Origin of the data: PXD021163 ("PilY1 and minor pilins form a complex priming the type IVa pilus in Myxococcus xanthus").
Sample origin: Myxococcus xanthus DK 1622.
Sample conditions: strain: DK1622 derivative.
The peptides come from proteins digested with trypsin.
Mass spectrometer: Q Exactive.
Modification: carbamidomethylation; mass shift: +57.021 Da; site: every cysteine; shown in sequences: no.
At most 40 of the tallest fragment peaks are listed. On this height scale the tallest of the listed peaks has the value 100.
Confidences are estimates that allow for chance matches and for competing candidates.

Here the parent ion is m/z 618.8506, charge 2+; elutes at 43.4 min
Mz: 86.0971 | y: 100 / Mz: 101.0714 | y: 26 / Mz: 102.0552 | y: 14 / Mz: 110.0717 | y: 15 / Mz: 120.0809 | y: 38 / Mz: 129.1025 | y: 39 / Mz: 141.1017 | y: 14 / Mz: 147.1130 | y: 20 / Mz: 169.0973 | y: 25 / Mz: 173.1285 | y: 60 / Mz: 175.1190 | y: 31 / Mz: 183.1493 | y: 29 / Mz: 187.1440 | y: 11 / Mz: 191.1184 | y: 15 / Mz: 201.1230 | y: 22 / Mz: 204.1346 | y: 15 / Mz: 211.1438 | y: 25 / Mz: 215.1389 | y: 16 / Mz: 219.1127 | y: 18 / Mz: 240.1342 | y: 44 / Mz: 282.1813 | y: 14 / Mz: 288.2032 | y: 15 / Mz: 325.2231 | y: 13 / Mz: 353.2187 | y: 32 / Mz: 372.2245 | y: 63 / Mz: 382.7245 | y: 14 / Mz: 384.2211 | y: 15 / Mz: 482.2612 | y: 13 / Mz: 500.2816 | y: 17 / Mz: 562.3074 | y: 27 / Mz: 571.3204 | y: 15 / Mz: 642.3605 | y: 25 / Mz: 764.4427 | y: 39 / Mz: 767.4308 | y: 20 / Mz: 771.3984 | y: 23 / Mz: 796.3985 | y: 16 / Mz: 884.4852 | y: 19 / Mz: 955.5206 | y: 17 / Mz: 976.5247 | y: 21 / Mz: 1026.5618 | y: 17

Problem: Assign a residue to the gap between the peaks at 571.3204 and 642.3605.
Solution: Gap 71.0401: alanine (A), residue mass 71.0371.

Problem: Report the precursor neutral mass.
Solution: 1235.687 Da, found by subtracting 1.00728 from the m/z and multiplying the difference by 2.

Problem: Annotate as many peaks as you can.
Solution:
86.0971	L/I immonium
102.0552	E immonium
129.1025	y1-H2O
141.1017	int PA-CO
147.1130	y1
169.0973	int PA
183.1493	a2
204.1346	y2
211.1438	b2
240.1342	int PAA
282.1813	b3
325.2231	a4
353.2187	b4
372.2245	y4
482.2612	int PAALE
500.2816	y6
562.3074	y13 2+
571.3204	y7
642.3605	y8
771.3984	y9
884.4852	y10
955.5206	y11
1026.5618	y12

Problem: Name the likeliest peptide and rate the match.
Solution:
1. LPAALEAAGAPAGK, 0.99

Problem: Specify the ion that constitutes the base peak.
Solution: It is L/I immonium at m/z 86.0971: the immonium ion of leucine or isoleucine.

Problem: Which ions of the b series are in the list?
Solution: b2, b3 and b4.

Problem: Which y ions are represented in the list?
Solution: y1, y2, y4, y6, y7, y8, y9, y10, y11, y12 and y13.

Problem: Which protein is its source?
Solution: ATP-dependent helicase, DEAD/DEAH-box family (dedA, Q1D015), residues 657 to 670.